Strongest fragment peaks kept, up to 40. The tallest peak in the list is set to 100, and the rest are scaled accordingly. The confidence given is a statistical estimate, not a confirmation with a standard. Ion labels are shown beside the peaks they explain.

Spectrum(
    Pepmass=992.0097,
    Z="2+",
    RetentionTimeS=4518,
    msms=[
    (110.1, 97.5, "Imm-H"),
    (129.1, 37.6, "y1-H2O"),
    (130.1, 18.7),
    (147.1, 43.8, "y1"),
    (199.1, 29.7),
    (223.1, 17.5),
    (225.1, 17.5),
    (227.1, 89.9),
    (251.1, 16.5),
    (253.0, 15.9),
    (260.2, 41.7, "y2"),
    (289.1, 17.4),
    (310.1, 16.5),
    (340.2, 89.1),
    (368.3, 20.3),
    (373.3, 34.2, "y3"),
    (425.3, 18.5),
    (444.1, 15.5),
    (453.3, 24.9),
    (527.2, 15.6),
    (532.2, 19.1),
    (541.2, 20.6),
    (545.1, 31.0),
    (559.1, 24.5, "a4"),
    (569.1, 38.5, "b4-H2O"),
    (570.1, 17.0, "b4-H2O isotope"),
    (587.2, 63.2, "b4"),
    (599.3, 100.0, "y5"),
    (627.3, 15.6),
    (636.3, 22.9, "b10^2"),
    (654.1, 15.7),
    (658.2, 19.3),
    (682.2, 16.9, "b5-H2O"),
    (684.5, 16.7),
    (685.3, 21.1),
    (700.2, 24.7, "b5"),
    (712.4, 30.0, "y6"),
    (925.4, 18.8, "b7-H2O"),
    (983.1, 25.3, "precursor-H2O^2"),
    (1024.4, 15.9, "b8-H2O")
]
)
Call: [Acetyl]-EYDHIKDVNDLPELLK
Estimated confidence: 30%
Measured neutral mass: 1982.005 Da

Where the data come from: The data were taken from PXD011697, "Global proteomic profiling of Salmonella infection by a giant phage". Species: Salmonella phage SPN3US. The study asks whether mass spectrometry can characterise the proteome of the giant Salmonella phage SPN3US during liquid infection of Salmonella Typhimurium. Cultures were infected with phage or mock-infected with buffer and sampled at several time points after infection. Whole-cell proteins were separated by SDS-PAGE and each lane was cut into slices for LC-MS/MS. Protein digestion was performed with trypsin. Acquisition instrument: Orbitrap Fusion Lumos. Expect fragment mass errors of up to 0.5 m/z.